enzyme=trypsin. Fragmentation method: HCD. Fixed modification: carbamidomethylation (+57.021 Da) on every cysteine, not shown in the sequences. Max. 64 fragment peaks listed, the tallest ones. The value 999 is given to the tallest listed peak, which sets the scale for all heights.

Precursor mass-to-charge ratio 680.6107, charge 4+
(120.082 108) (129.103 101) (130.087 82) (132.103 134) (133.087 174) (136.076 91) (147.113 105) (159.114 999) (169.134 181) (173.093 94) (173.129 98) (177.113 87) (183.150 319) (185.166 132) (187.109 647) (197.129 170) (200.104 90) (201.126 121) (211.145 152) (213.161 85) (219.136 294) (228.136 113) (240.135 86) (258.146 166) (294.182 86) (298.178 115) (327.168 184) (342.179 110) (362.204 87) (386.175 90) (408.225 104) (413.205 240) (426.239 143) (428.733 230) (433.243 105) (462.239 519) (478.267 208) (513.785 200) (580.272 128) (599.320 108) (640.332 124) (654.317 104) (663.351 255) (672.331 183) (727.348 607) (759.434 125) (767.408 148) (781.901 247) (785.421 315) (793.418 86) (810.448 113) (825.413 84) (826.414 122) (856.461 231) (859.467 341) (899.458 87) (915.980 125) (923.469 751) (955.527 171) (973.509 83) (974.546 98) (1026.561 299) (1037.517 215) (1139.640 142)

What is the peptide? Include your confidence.
SVASVGGNIITASPISDLNPVFM(+15.99)ASGAK, near certain, 99%

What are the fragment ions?
120.08: F immonium | 129.10: y1-H2O | 130.09: y1-NH3 | 147.11: y1 | 159.11: a2 | 169.13: internal PV-CO | 173.09: y4-NH3++ | 183.15: internal PI-CO | 187.11: b2 | 197.13: internal PV | 201.13: y2-NH3 | 211.15: internal PI | 228.14: internal NI | 240.14: b3-H2O | 258.15: b3 | 298.18: internal SPI | 327.17: b4-H2O | 342.18: internal GGNI | 362.20: y4 | 413.21: internal PISD | 426.24: b5-H2O | 433.24: y5 | 462.24: y9++ | 580.27: y6 | 640.33: internal PISDLN | 654.32: b8-H2O | 663.35: y7-CH4SO | 672.33: b8 | 727.35: y7 | 767.41: b9-H2O | 781.90: y15++ | 785.42: b9 | 793.42: y16-CH4SO++ | 825.41: y16++ | 826.41: y8 | 859.47: y9-CH4SO | 923.47: y9 | 973.51: y10-CH4SO | 1037.52: y10